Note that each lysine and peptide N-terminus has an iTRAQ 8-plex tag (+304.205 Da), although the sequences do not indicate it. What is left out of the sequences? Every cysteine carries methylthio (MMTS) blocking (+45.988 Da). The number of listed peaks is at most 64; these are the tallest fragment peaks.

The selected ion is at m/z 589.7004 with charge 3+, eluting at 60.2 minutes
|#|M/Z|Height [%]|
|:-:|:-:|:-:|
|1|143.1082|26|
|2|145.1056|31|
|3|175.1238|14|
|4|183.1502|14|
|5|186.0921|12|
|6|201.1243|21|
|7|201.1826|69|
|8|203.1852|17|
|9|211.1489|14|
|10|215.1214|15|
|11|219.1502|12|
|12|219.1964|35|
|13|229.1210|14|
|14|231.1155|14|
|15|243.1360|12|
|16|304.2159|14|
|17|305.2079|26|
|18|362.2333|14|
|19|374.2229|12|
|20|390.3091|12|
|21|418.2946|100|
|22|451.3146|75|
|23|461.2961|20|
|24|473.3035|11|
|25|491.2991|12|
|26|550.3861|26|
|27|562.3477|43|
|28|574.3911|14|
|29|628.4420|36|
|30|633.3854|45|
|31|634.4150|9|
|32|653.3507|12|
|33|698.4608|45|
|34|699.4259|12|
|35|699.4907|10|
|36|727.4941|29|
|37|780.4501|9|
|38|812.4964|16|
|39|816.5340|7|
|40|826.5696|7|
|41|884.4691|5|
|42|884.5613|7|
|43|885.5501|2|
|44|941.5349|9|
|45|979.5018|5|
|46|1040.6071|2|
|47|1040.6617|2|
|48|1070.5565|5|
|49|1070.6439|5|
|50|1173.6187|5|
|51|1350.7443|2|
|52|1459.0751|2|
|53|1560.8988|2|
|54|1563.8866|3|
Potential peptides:
1. LPLVVEDFVK, 99%
Mods: only the fixed ones
Error: -0.5 ppm
Explained intensity: 33%
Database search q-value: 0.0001
Protein: Glutamine amidotransferase-like class 1 domain-containing protein 1 (GATD1, Q8NB37)
Residues: 165-174
Organism: Homo sapiens
Order not shown by the fragments: P2-L3
Fragment assignments: 451.3146 = y1, 550.3861 = y2, 812.4964 = y4, 941.5349 = y5, 1040.6071 = y6, 418.2946 = b1, 628.4420 = b3, 727.4941 = b4, 826.5696 = b5, 1070.6439 = b7, 390.3091 = a1, 653.3507 = int(PLVVED)

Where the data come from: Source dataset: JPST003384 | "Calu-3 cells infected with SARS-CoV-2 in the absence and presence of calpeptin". Origin (species): Homo sapiens. Sample details: strain: Calu-3; material: cells. Cleaved with trypsin. Run on TripleTOF 5600.